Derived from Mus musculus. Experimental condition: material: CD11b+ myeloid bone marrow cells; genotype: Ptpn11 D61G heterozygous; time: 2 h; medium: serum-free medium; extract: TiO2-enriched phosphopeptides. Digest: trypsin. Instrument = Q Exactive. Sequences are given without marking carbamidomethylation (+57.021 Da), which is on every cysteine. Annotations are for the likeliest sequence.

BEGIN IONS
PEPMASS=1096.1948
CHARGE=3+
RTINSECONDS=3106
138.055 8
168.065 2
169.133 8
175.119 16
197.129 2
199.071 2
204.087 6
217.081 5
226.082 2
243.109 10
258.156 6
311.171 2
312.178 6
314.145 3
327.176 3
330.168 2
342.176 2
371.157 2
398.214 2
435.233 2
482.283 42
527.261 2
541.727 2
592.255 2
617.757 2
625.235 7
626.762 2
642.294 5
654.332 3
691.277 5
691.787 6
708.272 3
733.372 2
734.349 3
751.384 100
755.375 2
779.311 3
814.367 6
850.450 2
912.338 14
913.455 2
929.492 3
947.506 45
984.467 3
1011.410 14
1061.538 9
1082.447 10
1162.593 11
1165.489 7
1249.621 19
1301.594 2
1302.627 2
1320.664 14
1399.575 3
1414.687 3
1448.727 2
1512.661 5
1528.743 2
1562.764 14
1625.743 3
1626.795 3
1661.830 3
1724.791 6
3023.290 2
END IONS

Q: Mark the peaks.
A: y1 +R 175.119, y2 +H 312.178, y4 +GL 482.283, y6 +GD 654.332, y7 +P 751.384, y8 +V 850.450, y9 +P 947.506, y10 +N 1061.538, y11 +T 1162.593, y12 +S 1249.621, y13 +A 1320.664, y14 +Q 1448.727, y15 +N 1562.764, y16 +V 1661.830, b2 +RT 258.156, b5 +S(+79.97)AE 625.235, b8 +TAD 912.338, b9 +V 1011.410, b10 +A 1082.447, b10²⁺ 541.727, b11²⁺ +T 592.255, b13 +SE 1399.575, b14 +L 1512.661, b15 +L 1625.743, b16 +V 1724.791, y7-H2O 733.372, y7-NH3 734.349, y9-H2O 929.492, b3-H3PO4 327.176, b4-H3PO4 398.214, b5-H3PO4 527.261, b6-H2O 708.272, b7-H2O 779.311, b8-H3PO4 814.367, b10-H3PO4 984.467, b11-H2O 1165.489, b12-H2O²⁺ 626.762, b13-H3PO4 1301.594, b13-H2O²⁺ 691.277, b14-H3PO4 1414.687, int PV-CO 169.133, int PV 197.129, int SE-H2O 199.071, int SE 217.081, int NQ 243.109, int NPV 311.171, int NQA 314.145, int SEL 330.168, int VNQ 342.176

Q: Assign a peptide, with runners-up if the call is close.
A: RTS(+79.97)AETADVATSELLVNQASTNPVPGDGLHR, good, 95%

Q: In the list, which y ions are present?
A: y1, y2, y4, y6, y7, y8, y9, y10, y11, y12, y13, y14, y15 and y16.